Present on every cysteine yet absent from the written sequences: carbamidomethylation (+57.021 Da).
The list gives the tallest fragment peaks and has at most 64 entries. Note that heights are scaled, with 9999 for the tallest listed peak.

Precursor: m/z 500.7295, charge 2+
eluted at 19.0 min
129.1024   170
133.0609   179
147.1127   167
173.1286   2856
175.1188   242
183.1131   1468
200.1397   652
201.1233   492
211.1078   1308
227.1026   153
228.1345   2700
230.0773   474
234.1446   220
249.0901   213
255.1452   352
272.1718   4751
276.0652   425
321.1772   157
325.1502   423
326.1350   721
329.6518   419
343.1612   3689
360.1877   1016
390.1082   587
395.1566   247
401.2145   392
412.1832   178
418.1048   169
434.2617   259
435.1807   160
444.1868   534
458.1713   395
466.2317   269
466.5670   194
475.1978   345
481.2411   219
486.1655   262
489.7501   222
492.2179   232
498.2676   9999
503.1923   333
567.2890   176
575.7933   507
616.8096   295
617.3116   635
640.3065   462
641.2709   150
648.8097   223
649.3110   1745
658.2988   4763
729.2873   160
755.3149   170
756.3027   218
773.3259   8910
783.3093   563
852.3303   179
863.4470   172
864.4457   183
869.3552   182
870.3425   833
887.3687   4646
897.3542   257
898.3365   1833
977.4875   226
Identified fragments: y1 (175.12), a2 (200.14), b2-NH3 (211.11), int PE (227.10), b2 (228.13), int ND (230.08), y2-NH3 (255.15), y2 (272.17), int DC (276.07), b3-H2O (325.15), b3-NH3 (326.14), y5^2+ (329.65), b3 (343.16), int NDC (390.11), y3 (401.21), y7-H2O^2+ (435.18), y7^2+ (444.19), a4 (475.20), y4-NH3 (481.24), b4-NH3 (486.17), parent-NH3^2+ (492.22), y4 (498.27), b4 (503.19), y5-NH3 (641.27), y5 (658.30), b6 (729.29), y6-H2O (755.31), y6-NH3 (756.30), y6 (773.33), y7-H2O (869.36), y7-NH3 (870.34), y7 (887.37)
First choice: LNDCPEPR
Match probability: 0.99
Formula: C40H65N13O15S; Error: +0.1 ppm; Bonds covered: 7 of 7; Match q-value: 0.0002; Species: Dehalococcoides mccartyi
Looks chimeric with: TVM[Oxidation]TANGKEDLSSK [z=3] - y1 (147.11), b2 (201.12), y2 (234.14), y3 (321.18), y4 (434.26), y8 (863.45), y9 (977.49)

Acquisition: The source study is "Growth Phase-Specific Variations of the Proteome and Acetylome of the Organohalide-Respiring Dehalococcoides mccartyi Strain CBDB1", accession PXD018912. Organism of origin: Dehalococcoides mccartyi CBDB1. The study examines how the proteome and the lysine acetylome of the organohalide-respiring bacterium Dehalococcoides mccartyi strain CBDB1 change across growth phases when it grows on 1,2,3-trichlorobenzene. Triplicate cultures were harvested in exponential and stationary phase. A second experiment also covered the inoculum and a control culture without electron acceptor, alongside transcript quantification of reductive dehalogenase genes. Sample conditions: strain: CBDB1; material: cells; medium: carbonate-buffered synthetic medium with acetate, hydrogen and 1,2,3-trichlorobenzene. Proteins were cut into peptides with trypsin.